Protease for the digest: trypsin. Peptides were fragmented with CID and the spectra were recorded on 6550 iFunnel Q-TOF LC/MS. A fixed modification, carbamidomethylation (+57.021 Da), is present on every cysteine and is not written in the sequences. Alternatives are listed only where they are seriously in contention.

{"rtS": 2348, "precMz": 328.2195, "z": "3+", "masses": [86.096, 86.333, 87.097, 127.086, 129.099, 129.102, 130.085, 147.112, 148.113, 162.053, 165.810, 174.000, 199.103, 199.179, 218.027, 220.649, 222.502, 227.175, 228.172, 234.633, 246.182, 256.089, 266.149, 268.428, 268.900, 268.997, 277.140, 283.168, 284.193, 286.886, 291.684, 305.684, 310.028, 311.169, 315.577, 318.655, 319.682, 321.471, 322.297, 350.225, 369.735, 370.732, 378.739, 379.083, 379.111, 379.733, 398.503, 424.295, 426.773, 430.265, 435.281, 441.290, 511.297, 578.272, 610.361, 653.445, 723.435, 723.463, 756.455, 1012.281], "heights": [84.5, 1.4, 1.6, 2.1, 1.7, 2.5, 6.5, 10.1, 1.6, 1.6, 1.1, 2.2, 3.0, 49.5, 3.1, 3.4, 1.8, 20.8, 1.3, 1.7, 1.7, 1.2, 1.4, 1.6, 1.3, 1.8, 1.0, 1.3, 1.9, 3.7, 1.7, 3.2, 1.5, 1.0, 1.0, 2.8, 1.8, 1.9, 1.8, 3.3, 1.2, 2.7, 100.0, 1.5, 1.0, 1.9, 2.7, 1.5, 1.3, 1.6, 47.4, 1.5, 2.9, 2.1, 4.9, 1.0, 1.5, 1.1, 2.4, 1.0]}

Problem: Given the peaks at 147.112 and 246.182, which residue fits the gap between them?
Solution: For a gap of 99.070, the match is valine (V), with residue mass 99.068.

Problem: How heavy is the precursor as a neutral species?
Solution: Evaluating 3 × (m/z − 1.00728) gives 981.637 Da.

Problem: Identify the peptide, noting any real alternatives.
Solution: LLGLRPSVK, 98%

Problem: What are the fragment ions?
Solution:
86.10	imm. L/I
129.10	y1-H2O
130.09	y1-NH3
147.11	y1
199.18	a2
227.18	b2
246.18	y2
284.19	b3
350.23	y6^2
369.74	y7-H2O^2
378.74	y7^2
426.77	y8-NH3^2
430.27	y4
435.28	y8^2

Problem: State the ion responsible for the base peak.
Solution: That peak, m/z 378.739, is y7^2: the last 7 residues (GLRPSVK), charge 2+.

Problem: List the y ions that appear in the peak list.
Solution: y1, y2, y4, y6, y7 and y8.